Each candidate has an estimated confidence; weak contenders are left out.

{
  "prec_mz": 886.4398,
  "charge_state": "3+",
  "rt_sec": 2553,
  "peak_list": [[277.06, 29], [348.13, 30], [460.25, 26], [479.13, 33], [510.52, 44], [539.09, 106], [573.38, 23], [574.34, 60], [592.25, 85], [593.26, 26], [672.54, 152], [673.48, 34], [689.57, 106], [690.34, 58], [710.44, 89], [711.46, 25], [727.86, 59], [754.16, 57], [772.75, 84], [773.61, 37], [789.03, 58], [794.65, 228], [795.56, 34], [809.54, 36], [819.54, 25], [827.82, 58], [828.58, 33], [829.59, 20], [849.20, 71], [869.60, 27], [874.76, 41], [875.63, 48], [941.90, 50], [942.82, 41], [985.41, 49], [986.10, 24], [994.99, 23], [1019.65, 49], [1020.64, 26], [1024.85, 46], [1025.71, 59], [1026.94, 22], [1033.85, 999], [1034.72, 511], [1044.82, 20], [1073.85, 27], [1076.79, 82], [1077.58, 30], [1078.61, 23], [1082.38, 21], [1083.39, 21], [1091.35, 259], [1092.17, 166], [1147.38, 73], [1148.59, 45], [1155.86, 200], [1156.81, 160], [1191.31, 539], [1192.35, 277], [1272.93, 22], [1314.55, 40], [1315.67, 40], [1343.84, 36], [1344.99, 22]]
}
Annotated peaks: 277.06 [b(2)], 348.13 [b(3)], 460.25 [y(4)], 539.09 [y(10)²⁺], 573.38 [y(5)], 592.25 [b(5)], 593.26 [b(5) 13C], 672.54 [y(13)²⁺], 689.57 [y(19)³⁺ or b(6)], 710.44 [y(6)], 711.46 [y(6) 13C], 754.16 [y(14)²⁺], 794.65 [y(22)³⁺], 809.54 [y(7)], 1019.65 [y(9)], 1020.64 [y(9) 13C], 1033.85 [y(19)²⁺], 1076.79 [y(10)], 1091.35 [y(20)²⁺], 1155.86 [y(21)²⁺], 1191.31 [y(22)²⁺], 1272.93 [y(23)²⁺], 1314.55 [b(11)], 1315.67 [b(11) 13C], 1343.84 [y(13)], 1344.99 [y(13) 13C]
Proposed peptides:
1. IYAEDPSNNFM[Dioxidation]PVAGPLVHLSTPR 90%
Elemental formula: C118H181N31O37S
Precursor error: +0.8 ppm
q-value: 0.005
Protein: Methylcrotonoyl-CoA carboxylase subunit alpha, mitochondrial (MCCC1, Q96RQ3)
Location: 386-409
Protein's organism: Homo sapiens
Measured neutral mass: 2656.298 Da

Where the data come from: Sample from Homo sapiens. Recorded for this sample: strain: HEK293T; material: cells; treatment: bait: MALAT1-targeting guide RNA; method: CARPID proximity labelling, LC-MS/MS. Digestion: trypsin. MS2 resolution: low (0.5 m/z tolerance).